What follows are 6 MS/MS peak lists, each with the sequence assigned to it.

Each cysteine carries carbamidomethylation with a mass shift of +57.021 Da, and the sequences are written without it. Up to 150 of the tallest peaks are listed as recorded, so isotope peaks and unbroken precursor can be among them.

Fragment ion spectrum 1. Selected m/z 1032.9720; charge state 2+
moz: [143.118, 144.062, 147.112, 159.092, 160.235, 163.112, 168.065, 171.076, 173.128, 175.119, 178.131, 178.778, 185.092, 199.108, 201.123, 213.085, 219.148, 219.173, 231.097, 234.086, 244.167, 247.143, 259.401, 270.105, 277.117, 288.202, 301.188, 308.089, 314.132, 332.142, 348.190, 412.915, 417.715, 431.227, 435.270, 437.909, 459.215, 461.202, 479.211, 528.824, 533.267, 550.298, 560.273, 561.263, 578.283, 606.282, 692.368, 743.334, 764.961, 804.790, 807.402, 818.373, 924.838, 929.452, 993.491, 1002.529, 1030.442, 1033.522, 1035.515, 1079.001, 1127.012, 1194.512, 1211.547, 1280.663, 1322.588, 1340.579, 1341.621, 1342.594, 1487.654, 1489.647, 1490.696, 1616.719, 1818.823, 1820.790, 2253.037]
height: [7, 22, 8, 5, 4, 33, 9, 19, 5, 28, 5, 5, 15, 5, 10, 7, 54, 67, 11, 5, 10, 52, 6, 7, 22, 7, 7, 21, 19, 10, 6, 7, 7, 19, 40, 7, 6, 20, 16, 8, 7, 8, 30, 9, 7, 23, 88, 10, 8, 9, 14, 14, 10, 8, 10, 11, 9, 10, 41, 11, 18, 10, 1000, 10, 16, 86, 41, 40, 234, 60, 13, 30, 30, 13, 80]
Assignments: y10 at 1211.547, y12 at 1487.654, y6 at 692.368, y11 at 1340.579, a2 at 219.148, b2 at 247.143, y3 at 435.270, y15 at 1818.823, y13 at 1616.719, b5-H2O at 560.273, y1 at 175.119, y10²⁺ at 606.282, internal EF at 277.117, internal TTE-H2O at 314.132, b4-H2O at 431.227, internal TTEF at 479.211, y11-H2O at 1322.588, y7 at 807.402, internal TE at 231.097, internal TTE at 332.142, internal VT at 201.123, y10-NH3 at 1194.512, y4 at 550.298, y4-NH3 at 533.267, b5 at 578.283, y2 at 288.202, internal TE-H2O at 213.085, b3 at 348.190, internal VT-CO at 173.128
ID: FVTTEFEPCFDAADFIR 0.99
Bonds covered: 12 of 16 | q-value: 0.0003 | Protein match: Glycine amidinotransferase, mitochondrial (GATM, P50440)

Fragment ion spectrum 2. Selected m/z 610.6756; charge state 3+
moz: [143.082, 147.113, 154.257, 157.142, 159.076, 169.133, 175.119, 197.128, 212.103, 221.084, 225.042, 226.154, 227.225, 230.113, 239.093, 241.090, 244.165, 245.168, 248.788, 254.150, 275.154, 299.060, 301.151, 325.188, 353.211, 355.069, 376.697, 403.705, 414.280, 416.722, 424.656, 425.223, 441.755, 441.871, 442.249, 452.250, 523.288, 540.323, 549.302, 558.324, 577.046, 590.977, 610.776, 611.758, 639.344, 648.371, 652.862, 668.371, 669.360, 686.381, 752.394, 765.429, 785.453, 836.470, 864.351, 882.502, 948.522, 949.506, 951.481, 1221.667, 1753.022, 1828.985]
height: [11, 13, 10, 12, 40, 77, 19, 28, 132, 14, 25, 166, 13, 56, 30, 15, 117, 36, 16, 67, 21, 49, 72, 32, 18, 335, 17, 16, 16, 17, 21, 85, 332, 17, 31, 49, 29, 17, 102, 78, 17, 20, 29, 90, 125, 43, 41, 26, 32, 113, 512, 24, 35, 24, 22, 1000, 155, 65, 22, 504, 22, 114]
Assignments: y8 at 882.502, b8 at 752.394, y8²⁺ at 441.755, y2-H2O at 226.154, b10 at 948.522, b3-H2O at 212.103, internal PVQKGE at 639.344, y2 at 244.165, y6 at 686.381, internal PKPEP at 549.302, b9²⁺ at 425.223, y5 at 558.324, internal PV-CO at 169.133, b4 at 301.151, b3 at 230.113, internal PKPE at 452.250, internal PKPEPV at 648.371, y12²⁺ at 652.862, b2 at 159.076, y2 isotope at 245.168, y7 at 785.453, y6-NH3 at 669.360, internal PVQ at 325.188, b11²⁺ at 523.288, internal PV at 197.128, y6-H2O at 668.371, y14²⁺ at 765.429, y16²⁺ at 836.470, y5-H2O at 540.323, b8²⁺ at 376.697, y1 at 147.113, internal AA at 143.082
ID: ASAAPKPEPVPVQKGEPK 0.99
Bonds covered: 12 of 17 | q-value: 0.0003 | Protein match: PDZ and LIM domain protein 5 (PDLIM5, Q96HC4)

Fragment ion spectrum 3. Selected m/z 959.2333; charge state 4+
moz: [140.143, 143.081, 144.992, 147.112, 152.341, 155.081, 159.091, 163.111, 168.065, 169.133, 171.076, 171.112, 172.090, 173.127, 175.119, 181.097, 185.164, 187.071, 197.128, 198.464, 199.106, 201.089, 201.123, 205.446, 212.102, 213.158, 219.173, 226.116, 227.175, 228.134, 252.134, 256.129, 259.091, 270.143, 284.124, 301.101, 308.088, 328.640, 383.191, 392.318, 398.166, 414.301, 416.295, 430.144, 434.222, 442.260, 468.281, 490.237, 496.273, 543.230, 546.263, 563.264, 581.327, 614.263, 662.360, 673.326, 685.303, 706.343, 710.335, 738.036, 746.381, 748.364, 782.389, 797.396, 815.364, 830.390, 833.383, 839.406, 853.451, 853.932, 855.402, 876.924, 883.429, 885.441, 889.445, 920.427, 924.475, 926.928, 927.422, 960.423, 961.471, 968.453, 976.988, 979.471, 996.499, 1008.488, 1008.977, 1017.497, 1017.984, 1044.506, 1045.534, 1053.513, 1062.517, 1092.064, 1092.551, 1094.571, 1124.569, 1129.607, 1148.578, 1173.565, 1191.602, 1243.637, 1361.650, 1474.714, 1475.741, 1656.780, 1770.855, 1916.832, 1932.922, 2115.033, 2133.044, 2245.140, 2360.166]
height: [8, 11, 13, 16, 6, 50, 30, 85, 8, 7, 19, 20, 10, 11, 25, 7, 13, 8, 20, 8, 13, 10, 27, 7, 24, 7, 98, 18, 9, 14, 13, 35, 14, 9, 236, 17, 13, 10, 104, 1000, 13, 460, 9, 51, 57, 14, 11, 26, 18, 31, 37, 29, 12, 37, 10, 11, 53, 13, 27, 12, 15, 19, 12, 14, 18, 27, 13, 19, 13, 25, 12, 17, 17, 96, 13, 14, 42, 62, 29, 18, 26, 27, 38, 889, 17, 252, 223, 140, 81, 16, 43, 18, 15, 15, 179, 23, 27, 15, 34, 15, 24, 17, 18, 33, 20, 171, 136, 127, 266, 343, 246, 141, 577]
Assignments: y9 at 979.471, b21 at 2360.166, b19-H2O at 2115.033, b17 at 1932.922, b18-H2O²⁺ at 1008.488, b19 at 2133.044, internal PGE at 284.124, b18-NH3²⁺ at 1008.977, y10 at 1092.551, b15 at 1656.780, b18²⁺ at 1017.497, b33-H2O²⁺ at 1770.855, internal PGEV at 383.191, b16²⁺ at 885.441, y4 at 434.222, internal PG at 155.081, y5 at 563.264, y6 at 710.335, internal TV at 201.123, y9-H2O at 961.471, y9²⁺ at 490.237, internal NP at 212.102, b2 at 171.112, internal PGEVL at 496.273, b12 at 1243.637, b16-NH3²⁺ at 876.924, y1 at 147.112, b11 at 1129.607, internal LN at 228.134, internal PT at 199.106, internal NPGE at 398.166, internal PTA-H2O at 252.134, internal VL-CO at 185.164, internal TV-CO at 173.127, internal PTA at 270.143, internal GE at 187.071, internal PT-H2O at 181.097, internal VL at 213.158
ID: LGTIRPSSSVMNM(+15.99)HEIYTVLNPGEVLPTAFEASEK 0.85
Bonds covered: 15 of 34 | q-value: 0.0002 | Protein match: Tubulointerstitial nephritis antigen-like (TINAGL1, Q9GZM7)

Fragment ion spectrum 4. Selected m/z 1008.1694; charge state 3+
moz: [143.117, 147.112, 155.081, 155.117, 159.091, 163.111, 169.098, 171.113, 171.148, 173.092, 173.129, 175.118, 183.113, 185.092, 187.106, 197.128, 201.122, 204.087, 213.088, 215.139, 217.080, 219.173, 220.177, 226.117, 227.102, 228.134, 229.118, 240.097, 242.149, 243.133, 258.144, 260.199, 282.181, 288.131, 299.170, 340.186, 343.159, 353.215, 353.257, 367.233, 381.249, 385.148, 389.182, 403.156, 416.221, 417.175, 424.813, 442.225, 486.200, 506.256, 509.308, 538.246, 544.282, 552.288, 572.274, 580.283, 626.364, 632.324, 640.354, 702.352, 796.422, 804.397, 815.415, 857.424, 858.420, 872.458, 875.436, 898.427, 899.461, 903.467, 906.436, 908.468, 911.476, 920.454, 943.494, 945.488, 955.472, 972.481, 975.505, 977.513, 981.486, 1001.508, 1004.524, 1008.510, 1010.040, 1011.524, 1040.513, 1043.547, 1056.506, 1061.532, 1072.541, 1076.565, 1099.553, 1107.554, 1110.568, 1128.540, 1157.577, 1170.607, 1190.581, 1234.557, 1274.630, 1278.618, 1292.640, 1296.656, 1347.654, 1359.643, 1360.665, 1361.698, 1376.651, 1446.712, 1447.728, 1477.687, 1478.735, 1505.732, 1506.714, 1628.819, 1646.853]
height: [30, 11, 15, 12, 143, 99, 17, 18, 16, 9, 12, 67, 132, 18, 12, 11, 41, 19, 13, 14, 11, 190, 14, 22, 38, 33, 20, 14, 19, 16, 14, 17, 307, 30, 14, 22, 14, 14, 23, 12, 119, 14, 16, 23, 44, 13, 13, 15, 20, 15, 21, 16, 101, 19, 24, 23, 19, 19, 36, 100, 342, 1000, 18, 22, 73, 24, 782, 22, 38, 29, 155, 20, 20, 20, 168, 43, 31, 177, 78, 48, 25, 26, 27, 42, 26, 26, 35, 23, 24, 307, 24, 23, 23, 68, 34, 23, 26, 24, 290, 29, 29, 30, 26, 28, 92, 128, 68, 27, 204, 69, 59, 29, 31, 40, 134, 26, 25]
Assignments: y7 at 804.397, y8 at 875.436, y10 at 1061.532, y11 at 1190.581, y12 at 1376.651, b8 at 906.436, immonium W at 159.091, internal IS-H2O at 183.113, y12-NH3 at 1359.643, b5 at 544.282, b13 at 1347.654, y8-NH3 at 858.420, b14 at 1446.712, y1 at 175.118, b14 isotope at 1447.728, y4 at 416.221, internal IS at 201.122, internal PE at 227.102, internal TW at 288.131, internal AV-CO at 143.117, y13 at 1477.687, y24²⁺ at 1296.656, b16-H2O at 1628.819, y19-H2O²⁺ at 1001.508, b16 at 1646.853, y8-H2O at 857.424, internal QP at 226.117, internal PEI at 340.186, internal PS at 185.092, internal AV at 171.113, internal AP at 169.098, internal PYQ at 389.182, internal EI at 243.133, internal PSSAV at 442.225, internal GP at 155.081, internal PSSA at 343.159, internal SAV at 258.144, internal EI-CO at 215.139, internal TWE at 417.175, internal IS-CO at 173.129, internal SV at 187.106, internal ES at 217.080
ID: GFPEISFQPSSAVVVTWESVAPYQGPSR 0.90
Bonds covered: 13 of 27 | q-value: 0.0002 | Protein match: Nidogen-1 (NID1, P14543)

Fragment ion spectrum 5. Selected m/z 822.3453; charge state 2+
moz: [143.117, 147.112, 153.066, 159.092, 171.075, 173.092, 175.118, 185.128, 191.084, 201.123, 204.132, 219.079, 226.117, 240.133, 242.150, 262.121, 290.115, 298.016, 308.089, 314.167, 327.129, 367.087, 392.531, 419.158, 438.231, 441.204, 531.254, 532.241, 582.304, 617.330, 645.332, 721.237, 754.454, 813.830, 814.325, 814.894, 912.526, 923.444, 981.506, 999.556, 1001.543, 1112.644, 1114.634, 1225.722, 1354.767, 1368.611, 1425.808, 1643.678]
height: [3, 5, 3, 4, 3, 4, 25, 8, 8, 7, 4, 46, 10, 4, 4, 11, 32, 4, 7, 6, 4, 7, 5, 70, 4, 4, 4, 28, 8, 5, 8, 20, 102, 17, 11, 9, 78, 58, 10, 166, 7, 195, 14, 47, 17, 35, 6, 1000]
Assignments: prec at 1643.678, y7 at 923.444, y10 at 1368.611, y1 at 175.118, b5 at 721.237, prec-NH3²⁺ at 813.830, prec-NH3²⁺ isotope at 814.325, immonium W at 159.092
ID: CDRCEPGFWNFR 0.90
Bonds covered: 3 of 11 | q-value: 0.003 | Protein match: Agrin (AGRN, O00468)

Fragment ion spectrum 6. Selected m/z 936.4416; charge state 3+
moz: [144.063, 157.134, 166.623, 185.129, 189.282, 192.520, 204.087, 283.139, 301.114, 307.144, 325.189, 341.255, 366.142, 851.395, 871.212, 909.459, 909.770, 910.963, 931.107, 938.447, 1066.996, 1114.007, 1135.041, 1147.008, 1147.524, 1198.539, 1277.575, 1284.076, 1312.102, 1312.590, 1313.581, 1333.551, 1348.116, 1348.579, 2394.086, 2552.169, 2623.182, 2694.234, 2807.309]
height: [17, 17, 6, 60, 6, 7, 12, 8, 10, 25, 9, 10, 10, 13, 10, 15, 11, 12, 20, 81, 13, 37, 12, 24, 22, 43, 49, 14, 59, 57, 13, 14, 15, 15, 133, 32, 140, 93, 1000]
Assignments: prec at 2807.309, y24 at 2623.182, y21 at 2394.086, y25 at 2694.234, b2 at 185.129, y24²⁺ at 1312.102, y23 at 2552.169, y2 at 307.144, y20²⁺ at 1147.008, a2 at 157.134, y16²⁺ at 909.459, y19²⁺ at 1066.996, y23³⁺ at 851.395, b4-H2O at 325.189
ID: IAASATCGEEAPARGSPRPTEDLYCK 0.90
Bonds covered: 8 of 25 | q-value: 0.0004 | Protein match: Laminin subunit alpha-5 (LAMA5, O15230)

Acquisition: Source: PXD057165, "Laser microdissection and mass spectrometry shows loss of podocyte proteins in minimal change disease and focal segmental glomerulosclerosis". Source organism: Homo sapiens. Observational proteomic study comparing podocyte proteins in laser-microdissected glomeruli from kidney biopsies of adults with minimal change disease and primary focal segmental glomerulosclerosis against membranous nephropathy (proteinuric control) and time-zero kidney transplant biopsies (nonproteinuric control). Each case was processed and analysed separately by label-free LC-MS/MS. Proteolytic enzyme: trypsin. Instrument for these spectra: Q Exactive.